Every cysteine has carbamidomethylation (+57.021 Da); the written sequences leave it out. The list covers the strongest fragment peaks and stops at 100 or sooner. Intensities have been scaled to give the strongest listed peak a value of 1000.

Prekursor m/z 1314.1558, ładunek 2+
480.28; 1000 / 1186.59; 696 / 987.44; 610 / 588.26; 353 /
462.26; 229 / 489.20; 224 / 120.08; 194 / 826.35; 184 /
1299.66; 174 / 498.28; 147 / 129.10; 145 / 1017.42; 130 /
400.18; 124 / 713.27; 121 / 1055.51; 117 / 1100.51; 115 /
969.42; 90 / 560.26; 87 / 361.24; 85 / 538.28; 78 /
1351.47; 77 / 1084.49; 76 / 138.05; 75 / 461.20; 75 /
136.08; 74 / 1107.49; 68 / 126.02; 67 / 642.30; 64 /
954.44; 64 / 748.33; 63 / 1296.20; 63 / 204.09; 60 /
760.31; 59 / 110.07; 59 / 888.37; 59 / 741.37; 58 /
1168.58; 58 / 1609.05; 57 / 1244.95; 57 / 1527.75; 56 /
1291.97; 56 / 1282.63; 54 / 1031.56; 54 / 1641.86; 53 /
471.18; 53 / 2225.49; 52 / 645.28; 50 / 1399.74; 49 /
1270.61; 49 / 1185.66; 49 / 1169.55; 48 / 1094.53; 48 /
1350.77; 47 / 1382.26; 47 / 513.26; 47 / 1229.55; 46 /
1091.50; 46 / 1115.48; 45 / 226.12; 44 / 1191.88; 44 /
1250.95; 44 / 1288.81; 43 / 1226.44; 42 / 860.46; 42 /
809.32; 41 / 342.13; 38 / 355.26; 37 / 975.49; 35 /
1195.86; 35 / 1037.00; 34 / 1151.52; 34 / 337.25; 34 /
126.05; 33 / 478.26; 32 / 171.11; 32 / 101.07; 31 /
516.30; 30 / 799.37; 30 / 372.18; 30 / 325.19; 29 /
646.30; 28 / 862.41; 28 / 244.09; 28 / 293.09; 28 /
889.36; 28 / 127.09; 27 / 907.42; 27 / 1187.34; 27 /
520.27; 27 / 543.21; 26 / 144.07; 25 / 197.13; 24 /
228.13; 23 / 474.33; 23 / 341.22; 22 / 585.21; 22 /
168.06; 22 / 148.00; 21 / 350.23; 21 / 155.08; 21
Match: [-17.0265]-QETFVGDQVLEVIPNDEEQIKTL (high)
Modified residues: cyclisation to pyroglutamate on the N-terminus
Formula: C116H183N27O42
Precursor mass error: -1.7 ppm
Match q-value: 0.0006
Protein's organism: Mus musculus
Precursor neutral mass: 2626.297 Da
Order not shown by the fragments: Q1-T3, P14-N15, E17-Q19, K21-L23
Identified fragments: 361.24 is y3, 474.33 is y4, 860.46 is y7, 975.49 is y8, 1186.59 is y10, 1299.66 is y11, 1527.75 is y13, 342.13 is b3, 489.20 is b4, 588.26 is b5, 645.28 is b6, 760.31 is b7, 888.37 is b8, 987.44 is b9, 1100.51 is b10, 1229.55 is b11, 1168.58 is y10-H2O, 1169.55 is y10-NH3, 1282.63 is y11-NH3, 471.18 is b4-H2O, 969.42 is b9-H2O, 461.20 is a4, 325.19 is int(IPN), 341.22 is int(QVL), 400.18 is int(VGDQ), 585.21 is int(PNDEE), 713.27 is int(PNDEEQ), 101.07 is imm. Q, 120.08 is imm. F

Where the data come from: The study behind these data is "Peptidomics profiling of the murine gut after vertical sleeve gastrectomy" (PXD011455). Taxonomy: Mus musculus. Digestion enzyme: none used. What were the spectra measured on? Q Exactive.